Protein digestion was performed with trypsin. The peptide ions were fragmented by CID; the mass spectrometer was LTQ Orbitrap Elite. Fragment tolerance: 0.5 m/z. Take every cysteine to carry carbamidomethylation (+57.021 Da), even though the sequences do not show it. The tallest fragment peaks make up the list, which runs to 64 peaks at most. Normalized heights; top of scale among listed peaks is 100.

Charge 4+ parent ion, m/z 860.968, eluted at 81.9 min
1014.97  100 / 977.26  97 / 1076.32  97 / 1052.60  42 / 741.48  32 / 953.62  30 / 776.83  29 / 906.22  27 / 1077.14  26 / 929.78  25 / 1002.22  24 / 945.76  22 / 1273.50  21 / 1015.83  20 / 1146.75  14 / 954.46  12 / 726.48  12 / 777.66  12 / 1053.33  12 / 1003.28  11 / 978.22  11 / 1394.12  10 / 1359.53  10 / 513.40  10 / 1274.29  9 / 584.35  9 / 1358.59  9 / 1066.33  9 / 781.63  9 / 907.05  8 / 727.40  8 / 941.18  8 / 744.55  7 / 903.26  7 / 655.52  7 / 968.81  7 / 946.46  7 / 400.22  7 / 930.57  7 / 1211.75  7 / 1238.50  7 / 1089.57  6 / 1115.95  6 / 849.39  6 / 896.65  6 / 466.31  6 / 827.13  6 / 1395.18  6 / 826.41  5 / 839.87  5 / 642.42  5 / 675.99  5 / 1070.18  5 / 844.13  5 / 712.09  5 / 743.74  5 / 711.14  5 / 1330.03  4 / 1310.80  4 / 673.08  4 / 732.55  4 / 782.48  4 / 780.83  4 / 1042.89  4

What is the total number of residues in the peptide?
Peptide length = 33 residues.

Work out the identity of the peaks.
y(8)(2+) (466.31) | y(12)(2+) (673.08) | y(17)(2+) (945.76) | y(18)(2+) (1002.22) | y(19)(2+) (1066.33) | y(23)(2+) (1273.50) | y(24)(2+) (1330.03) | y(25)(2+) (1358.59) | y(25)(3+) (906.22) | y(26)(2+) (1394.12) | y(26)(3+) (929.78) | y(27)(3+) (953.62) | y(28)(3+) (977.26) | y(29)(3+) (1014.97) | y(30)(3+) (1052.60) | y(31)(3+) (1076.32) | b(4) (400.22) | b(5) (513.40) | b(6) (584.35) | b(7) (655.52) | b(8) (726.48) | b(10) (896.65) | b(13) (1211.75) | b(14) (1310.80) | b(19)(2+) (941.18)

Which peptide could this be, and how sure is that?
1. SKAILAAAGIAEDVKISELSEGQIDTLRDEVAK 99%

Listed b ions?
b4, b5, b6, b7, b8, b10, b13, b14 and b19.

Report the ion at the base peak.
m/z 1014.97 is y(29)(3+): the last 29 residues (LAAAGIAEDVKISELSEGQIDTLRDEVAK), charge 3+.

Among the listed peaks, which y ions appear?
y8, y12, y17, y18, y19, y23, y24, y25, y26, y27, y28, y29, y30 and y31.

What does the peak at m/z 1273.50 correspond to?
The peak at m/z 1273.50 comes from y(23)(2+), that is, the last 23 residues (AEDVKISELSEGQIDTLRDEVAK), charge 2+.